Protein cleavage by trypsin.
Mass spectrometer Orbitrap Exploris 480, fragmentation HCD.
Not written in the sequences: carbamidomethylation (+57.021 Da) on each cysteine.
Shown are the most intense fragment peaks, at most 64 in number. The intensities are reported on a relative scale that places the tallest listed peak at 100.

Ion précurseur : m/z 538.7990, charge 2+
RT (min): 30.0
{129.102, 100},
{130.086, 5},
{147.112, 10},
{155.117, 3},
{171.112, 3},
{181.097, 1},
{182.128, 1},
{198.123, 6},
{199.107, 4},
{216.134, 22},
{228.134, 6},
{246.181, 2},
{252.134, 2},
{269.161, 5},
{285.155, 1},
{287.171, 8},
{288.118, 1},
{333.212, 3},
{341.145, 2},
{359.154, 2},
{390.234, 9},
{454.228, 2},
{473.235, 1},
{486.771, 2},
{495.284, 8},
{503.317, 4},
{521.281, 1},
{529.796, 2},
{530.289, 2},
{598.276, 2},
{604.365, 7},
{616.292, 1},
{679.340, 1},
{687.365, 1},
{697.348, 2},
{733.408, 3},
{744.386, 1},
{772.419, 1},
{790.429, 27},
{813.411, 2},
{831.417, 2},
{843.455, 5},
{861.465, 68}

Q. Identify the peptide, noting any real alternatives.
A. SKAGETIGSVK (0.99)

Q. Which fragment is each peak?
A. {"129.10": "y1-H2O", "861.47": "y9", "790.43": "y8", "216.13": "b2", "147.11": "y1", "390.23": "y4", "495.28": "y10++", "287.17": "b3", "604.37": "y6", "198.12": "b2-H2O", "269.16": "b3-H2O", "130.09": "y1-NH3", "843.46": "y9-H2O", "503.32": "y5", "199.11": "b2-NH3", "171.11": "int(IG)", "333.21": "y3", "733.41": "y7", "831.42": "b9", "530.29": "p-NH3++", "529.80": "p-H2O++", "246.18": "y2", "359.15": "int(AGET)", "813.41": "b9-H2O", "486.77": "y10-NH3++", "772.42": "y8-H2O", "288.12": "int(GET)", "744.39": "b8", "473.24": "b5", "687.37": "b7"}